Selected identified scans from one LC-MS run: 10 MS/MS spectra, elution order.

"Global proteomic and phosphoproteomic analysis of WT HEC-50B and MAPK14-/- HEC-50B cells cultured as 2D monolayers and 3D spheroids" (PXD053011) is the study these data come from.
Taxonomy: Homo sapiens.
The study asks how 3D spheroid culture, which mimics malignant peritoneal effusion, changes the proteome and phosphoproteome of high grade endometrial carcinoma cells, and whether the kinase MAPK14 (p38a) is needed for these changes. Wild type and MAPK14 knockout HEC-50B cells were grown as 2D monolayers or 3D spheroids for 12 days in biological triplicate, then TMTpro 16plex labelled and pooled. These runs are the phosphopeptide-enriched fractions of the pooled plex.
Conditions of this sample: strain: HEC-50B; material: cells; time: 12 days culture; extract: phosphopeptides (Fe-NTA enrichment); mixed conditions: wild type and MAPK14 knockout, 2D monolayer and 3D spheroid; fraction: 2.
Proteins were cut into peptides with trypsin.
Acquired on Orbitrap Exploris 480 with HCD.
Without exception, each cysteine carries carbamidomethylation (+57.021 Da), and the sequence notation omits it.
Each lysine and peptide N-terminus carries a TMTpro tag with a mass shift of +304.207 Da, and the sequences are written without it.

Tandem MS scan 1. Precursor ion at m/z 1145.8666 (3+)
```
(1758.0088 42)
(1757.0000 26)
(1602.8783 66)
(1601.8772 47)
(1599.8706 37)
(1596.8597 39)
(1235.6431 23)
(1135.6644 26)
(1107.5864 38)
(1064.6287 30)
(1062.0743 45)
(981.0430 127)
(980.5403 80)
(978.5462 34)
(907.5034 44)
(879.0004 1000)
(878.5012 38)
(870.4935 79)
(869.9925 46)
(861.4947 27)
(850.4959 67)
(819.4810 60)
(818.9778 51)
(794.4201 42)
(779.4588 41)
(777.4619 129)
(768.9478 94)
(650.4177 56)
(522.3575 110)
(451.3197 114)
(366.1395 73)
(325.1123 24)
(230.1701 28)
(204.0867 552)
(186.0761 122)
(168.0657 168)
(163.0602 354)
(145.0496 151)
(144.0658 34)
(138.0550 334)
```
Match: NATLAEQAK plus an N-glycan near 1882 Da; its composition is open
Match probability: 90%
Interpreted peaks: {"HexNAc fragment": 138.0550, "HexNAc fragment": 144.0658, "HexNAc-2H2O": 168.0657, "HexNAc-H2O": 186.0761, "HexNAc": 204.0867, "HexHexNAc": 366.1395, "y(1)": 451.3197, "y(2)": 522.3575, "y(3)": 650.4177, "Y0^2": 777.4619, "y(4)": 779.4588, "y(5)": 850.4959, "Y1^2": 879.0004, "Y2^2": 980.5403, "Y2^2 iso1": 981.0430, "y(7)": 1064.6287, "y(8)": 1135.6644, "Y1": 1757.0000, "Y1 iso1": 1758.0088}

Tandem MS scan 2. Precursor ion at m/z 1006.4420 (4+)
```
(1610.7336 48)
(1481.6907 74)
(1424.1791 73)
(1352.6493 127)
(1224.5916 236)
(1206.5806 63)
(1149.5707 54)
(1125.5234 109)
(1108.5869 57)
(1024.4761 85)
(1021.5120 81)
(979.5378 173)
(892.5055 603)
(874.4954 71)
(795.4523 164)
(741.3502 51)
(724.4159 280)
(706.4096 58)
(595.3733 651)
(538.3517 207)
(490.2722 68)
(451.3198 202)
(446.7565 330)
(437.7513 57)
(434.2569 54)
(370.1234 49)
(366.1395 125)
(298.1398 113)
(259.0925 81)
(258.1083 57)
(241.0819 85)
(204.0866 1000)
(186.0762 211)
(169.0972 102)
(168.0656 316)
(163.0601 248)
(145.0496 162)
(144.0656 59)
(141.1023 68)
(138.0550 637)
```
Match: EN[Glycan:HexNAc2Hex6]GTDTVQEEEESPAEGSK
Match probability: 90%
Interpreted peaks: {"HexNAc fragment": 138.0550, "int PA-CO": 141.1023, "HexNAc fragment": 144.0656, "HexNAc-2H2O": 168.0656, "int PA": 169.0972, "HexNAc-H2O": 186.0762, "HexNAc": 204.0866, "int EE-H2O": 241.0819, "int QE": 258.1083, "int EE": 259.0925, "int PAE": 298.1398, "HexHexNAc": 366.1395, "b(1)": 434.2569, "y(6)-H2O^2": 437.7513, "y(6)^2": 446.7565, "y(1)": 451.3198, "y(7)^2": 490.2722, "y(2)": 538.3517, "y(3)": 595.3733, "y(4)-H2O": 706.4096, "y(4)": 724.4159, "y(5)": 795.4523, "y(6)-H2O": 874.4954, "y(6)": 892.5055, "y(7)": 979.5378, "b(7)": 1021.5120, "y(8)": 1108.5869, "Y4^3": 1125.5234, "b(8)": 1149.5707, "Y1^2": 1424.1791}

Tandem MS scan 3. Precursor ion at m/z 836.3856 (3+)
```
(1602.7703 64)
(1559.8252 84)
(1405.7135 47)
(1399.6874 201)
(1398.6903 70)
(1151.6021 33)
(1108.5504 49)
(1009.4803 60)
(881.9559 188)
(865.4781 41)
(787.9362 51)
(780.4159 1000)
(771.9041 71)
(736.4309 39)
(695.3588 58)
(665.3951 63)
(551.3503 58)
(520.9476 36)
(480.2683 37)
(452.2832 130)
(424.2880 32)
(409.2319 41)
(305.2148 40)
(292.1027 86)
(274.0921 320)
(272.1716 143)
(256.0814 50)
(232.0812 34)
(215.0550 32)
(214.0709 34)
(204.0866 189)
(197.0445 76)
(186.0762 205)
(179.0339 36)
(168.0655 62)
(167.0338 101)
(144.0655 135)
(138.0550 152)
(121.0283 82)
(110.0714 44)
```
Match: FVGGAENT[Glycan:O-HexNAc1Hex1NeuAc2]AHPR
Match probability: 90%
Interpreted peaks: {"imm. H": 110.0714, "HexNAc fragment": 138.0550, "HexNAc fragment": 144.0655, "HexNAc-2H2O": 168.0655, "HexNAc-H2O": 186.0762, "HexNAc": 204.0866, "y(2)": 272.1716, "NeuAc-H2O": 274.0921, "NeuAc": 292.1027, "intact tag": 305.2148, "y(3)": 409.2319, "a(1)": 424.2880, "b(1)": 452.2832, "y(4)": 480.2683, "b(2)": 551.3503, "b(4)": 665.3951, "y(6)": 695.3588, "b(5)": 736.4309, "Y0^2": 780.4159, "b(6)": 865.4781, "Y1^2": 881.9559, "y(10)": 1009.4803, "y(11)": 1108.5504, "b(9)": 1151.6021, "Y0": 1559.8252}

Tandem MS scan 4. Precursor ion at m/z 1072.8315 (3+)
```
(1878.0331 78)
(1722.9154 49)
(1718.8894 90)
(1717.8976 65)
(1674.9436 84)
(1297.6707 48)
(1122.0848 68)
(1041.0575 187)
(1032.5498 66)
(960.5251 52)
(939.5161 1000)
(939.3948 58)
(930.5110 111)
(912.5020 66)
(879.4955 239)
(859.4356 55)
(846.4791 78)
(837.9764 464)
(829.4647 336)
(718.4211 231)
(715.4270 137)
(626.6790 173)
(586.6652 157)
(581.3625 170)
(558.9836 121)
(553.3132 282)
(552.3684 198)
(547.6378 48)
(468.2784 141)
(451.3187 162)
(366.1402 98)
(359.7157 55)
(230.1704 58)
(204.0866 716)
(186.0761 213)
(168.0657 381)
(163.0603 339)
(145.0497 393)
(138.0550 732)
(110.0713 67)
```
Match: YIHQN[Glycan:HexNAc2Hex7]YTK with an M+1 precursor
Match probability: 90%
Interpreted peaks: {"imm. H": 110.0713, "HexNAc fragment": 138.0550, "HexNAc-2H2O": 168.0657, "HexNAc-H2O": 186.0761, "HexNAc": 204.0866, "b(3)^2": 359.7157, "HexHexNAc": 366.1402, "y(1)": 451.3187, "b(1)": 468.2784, "y(2)": 552.3684, "Y0^3": 558.9836, "b(2)": 581.3625, "Y1^3": 626.6790, "y(3)": 715.4270, "b(3)": 718.4211, "Y0^2": 837.9764, "b(4)": 846.4791, "y(5)-H2O": 939.5161, "b(5)": 960.5251, "Y2^2": 1041.0575, "Y3^2": 1122.0848, "Y0": 1674.9436, "Y1": 1878.0331}

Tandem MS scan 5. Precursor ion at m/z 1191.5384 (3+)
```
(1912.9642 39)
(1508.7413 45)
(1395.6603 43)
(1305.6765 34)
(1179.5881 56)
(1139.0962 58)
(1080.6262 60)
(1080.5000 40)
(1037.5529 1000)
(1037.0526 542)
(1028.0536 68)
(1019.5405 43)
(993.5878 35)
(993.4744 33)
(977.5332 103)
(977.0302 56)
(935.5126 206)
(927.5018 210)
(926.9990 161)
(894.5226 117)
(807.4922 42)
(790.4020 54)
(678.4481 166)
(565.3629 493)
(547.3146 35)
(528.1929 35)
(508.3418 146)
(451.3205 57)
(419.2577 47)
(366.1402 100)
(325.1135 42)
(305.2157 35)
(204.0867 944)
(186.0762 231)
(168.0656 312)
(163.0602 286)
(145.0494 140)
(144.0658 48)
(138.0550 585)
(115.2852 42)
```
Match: NQN[Glycan:HexNAc2Hex8]ESVSEIGGK
Match probability: 90%
Interpreted peaks: {"HexNAc fragment": 138.0550, "HexNAc fragment": 144.0658, "HexNAc-2H2O": 168.0656, "HexNAc-H2O": 186.0762, "HexNAc": 204.0867, "intact tag": 305.2157, "HexHexNAc": 366.1402, "b(1)": 419.2577, "y(1)": 451.3205, "y(2)": 508.3418, "Hex2HexNAc": 528.1929, "b(2)": 547.3146, "y(3)": 565.3629, "y(4)": 678.4481, "b(4)": 790.4020, "y(5)": 807.4922, "y(6)": 894.5226, "Y0^2": 935.5126, "y(7)": 993.5878, "Y1^2": 1037.0526, "Y1^2 iso1": 1037.5529, "y(8)": 1080.6262}

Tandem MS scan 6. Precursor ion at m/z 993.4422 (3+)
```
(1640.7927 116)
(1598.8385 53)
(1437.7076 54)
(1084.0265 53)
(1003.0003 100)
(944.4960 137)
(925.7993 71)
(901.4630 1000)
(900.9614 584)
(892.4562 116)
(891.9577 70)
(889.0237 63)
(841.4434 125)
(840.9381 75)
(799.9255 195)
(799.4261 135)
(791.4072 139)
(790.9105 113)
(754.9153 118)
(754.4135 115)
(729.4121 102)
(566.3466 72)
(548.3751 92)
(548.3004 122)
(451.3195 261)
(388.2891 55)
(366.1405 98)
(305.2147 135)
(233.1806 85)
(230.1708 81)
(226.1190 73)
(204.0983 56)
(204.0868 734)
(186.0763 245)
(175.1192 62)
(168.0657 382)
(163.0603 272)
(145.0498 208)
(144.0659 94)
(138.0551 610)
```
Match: N[Glycan:HexNAc2Hex6]YTADYDK with an M+2 precursor
Match probability: 90%
Interpreted peaks: {"HexNAc fragment": 138.0551, "HexNAc fragment": 144.0659, "HexNAc-2H2O": 168.0657, "HexNAc-H2O": 186.0763, "HexNAc": 204.0868, "intact tag": 305.2147, "HexHexNAc": 366.1405, "y(1)": 451.3195, "y(2)": 566.3466, "y(3)": 729.4121, "b(4)": 754.4135, "Y0^2": 799.4261, "Y0^2 iso1": 799.9255, "Y1^2": 900.9614, "Y1^2 iso1": 901.4630}

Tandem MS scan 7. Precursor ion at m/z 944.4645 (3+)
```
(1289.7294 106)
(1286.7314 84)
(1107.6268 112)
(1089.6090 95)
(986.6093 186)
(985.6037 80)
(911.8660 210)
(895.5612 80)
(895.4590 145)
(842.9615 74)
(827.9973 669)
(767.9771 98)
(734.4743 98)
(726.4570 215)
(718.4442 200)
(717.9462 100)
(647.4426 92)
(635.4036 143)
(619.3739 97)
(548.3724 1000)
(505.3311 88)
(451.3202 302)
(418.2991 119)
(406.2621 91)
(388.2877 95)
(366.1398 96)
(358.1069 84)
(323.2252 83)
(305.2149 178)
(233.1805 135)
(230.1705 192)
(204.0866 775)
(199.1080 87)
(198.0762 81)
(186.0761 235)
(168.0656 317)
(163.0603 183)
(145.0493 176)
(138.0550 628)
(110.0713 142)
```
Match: TVN[Glycan:HexNAc2Hex6]VSVPK with an M+1 precursor
Match probability: 90%
Interpreted peaks: {"HexNAc fragment": 138.0550, "HexNAc-2H2O": 168.0656, "HexNAc-H2O": 186.0761, "HexNAc": 204.0866, "intact tag": 305.2149, "HexHexNAc": 366.1398, "b(1)": 406.2621, "y(1)": 451.3202, "b(2)": 505.3311, "y(2)": 548.3724, "b(3)": 619.3739, "y(3)": 647.4426, "b(4)": 718.4442, "Y0^2": 726.4570, "y(4)": 734.4743, "Y1^2": 827.9973}

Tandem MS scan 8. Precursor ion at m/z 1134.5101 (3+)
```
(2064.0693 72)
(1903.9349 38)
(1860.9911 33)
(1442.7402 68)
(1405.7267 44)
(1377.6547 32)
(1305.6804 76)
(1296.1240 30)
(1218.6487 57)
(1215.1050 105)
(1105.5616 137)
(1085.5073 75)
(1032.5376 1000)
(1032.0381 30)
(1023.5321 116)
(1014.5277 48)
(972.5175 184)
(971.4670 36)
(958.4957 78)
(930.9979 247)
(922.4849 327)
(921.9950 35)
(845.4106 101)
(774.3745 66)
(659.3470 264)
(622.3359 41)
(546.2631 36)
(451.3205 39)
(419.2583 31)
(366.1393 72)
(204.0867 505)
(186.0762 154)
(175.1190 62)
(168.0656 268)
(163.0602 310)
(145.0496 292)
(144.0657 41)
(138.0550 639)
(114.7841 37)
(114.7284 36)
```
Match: NHSIFLADINQER carrying about 1541 Da of N-glycan of unsettled composition
Match probability: 90%
Interpreted peaks: {"HexNAc fragment": 138.0550, "HexNAc fragment": 144.0657, "HexNAc-2H2O": 168.0656, "y(1)": 175.1190, "HexNAc-H2O": 186.0762, "HexNAc": 204.0867, "HexHexNAc": 366.1393, "b(1)": 419.2583, "y(4)": 546.2631, "y(5)": 659.3470, "y(6)": 774.3745, "y(7)": 845.4106, "Y0^2": 930.9979, "y(8)": 958.4957, "Y1^2": 1032.5376, "y(9)": 1105.5616, "Y3^2": 1215.1050, "y(10)": 1218.6487, "Y4^2": 1296.1240, "y(11)": 1305.6804, "y(12)": 1442.7402, "Y0": 1860.9911, "Y1": 2064.0693}

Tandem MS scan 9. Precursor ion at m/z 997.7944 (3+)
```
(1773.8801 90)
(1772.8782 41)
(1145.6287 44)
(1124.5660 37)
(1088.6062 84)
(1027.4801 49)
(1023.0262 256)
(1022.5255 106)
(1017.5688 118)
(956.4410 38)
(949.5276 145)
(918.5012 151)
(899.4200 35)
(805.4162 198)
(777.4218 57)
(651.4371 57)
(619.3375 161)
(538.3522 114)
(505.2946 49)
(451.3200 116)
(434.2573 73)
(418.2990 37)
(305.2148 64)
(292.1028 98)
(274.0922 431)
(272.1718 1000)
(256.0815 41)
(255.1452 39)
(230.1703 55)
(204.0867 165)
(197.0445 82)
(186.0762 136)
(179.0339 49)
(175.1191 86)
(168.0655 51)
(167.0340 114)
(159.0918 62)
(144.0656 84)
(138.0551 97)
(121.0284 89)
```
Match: EANWLVAGPGAET[Glycan:O-HexNAc1Hex1NeuAc2]GDPR
Match probability: 90%
Interpreted peaks: {"HexNAc fragment": 138.0551, "HexNAc fragment": 144.0656, "imm. W": 159.0918, "HexNAc-2H2O": 168.0655, "y(1)": 175.1191, "HexNAc-H2O": 186.0762, "HexNAc": 204.0867, "y(2)-NH3": 255.1452, "y(2)": 272.1718, "NeuAc-H2O": 274.0922, "NeuAc": 292.1028, "intact tag": 305.2148, "b(1)": 434.2573, "b(2)": 505.2946, "b(3)": 619.3375, "a(4)": 777.4218, "b(4)": 805.4162, "y(9)": 899.4200, "b(5)": 918.5012, "y(10)": 956.4410, "b(6)": 1017.5688, "Y0^2": 1022.5255, "Y0^2 iso1": 1023.0262, "y(11)": 1027.4801, "b(7)": 1088.6062, "b(8)": 1145.6287, "b(15)": 1772.8782}

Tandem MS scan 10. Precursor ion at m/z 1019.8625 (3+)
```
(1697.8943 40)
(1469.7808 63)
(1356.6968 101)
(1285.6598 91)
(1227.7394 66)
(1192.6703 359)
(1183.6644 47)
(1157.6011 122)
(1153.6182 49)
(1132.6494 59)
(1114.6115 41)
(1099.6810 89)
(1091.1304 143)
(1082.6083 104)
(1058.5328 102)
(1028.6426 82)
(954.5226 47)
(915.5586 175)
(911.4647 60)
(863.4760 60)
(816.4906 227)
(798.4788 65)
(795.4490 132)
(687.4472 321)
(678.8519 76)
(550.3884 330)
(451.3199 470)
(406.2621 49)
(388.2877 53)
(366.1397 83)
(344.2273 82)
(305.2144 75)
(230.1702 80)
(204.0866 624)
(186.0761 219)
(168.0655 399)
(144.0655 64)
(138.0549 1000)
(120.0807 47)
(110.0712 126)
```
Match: TNSTFVQALVEHVK with an N-glycan of about 876 Da, composition not settled
Match probability: 90%
Interpreted peaks: {"imm. H": 110.0712, "imm. F": 120.0807, "HexNAc fragment": 138.0549, "HexNAc fragment": 144.0655, "HexNAc-2H2O": 168.0655, "HexNAc-H2O": 186.0761, "HexNAc": 204.0866, "intact tag": 305.2144, "y(3)^2": 344.2273, "HexHexNAc": 366.1397, "b(1)": 406.2621, "y(1)": 451.3199, "y(2)": 550.3884, "y(3)": 687.4472, "Y1^3": 795.4490, "y(4)-H2O": 798.4788, "y(4)": 816.4906, "y(5)": 915.5586, "b(6)": 954.5226, "y(6)": 1028.6426, "Y0^2": 1091.1304, "y(7)": 1099.6810, "b(8)": 1153.6182, "Y1^2": 1192.6703, "y(8)": 1227.7394}